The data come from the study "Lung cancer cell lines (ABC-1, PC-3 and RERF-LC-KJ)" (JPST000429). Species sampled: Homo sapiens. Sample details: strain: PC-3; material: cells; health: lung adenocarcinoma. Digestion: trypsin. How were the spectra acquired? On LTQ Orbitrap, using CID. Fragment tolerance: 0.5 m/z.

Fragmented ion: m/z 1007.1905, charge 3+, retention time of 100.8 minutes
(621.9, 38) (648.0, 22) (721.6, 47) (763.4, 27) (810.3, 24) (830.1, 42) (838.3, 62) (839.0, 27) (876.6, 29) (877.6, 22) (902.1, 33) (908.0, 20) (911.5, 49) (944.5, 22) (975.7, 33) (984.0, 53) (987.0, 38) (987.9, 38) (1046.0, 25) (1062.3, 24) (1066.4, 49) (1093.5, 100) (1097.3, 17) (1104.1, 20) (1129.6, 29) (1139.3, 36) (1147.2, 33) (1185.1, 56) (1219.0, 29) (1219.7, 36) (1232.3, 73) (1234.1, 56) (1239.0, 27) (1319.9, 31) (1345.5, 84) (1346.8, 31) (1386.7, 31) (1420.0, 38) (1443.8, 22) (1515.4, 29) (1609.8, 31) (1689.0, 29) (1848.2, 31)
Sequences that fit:
- LM[+15.9949]EPIYLVEIQC[+71.0371]PEQVVGGIYGVLNR (prob. 90%)
Protein: Elongation factor 2 (EEF2, P13639) | Protein positions: 740-765
Fragment ions:
  1093.5 b(19)²⁺
  838.3 y(15)²⁺
  721.6 y(6)
  987.0 b(16)²⁺
  975.7 b(8)
  902.1 y(16)²⁺
  876.6 b(7)
  763.4 b(6)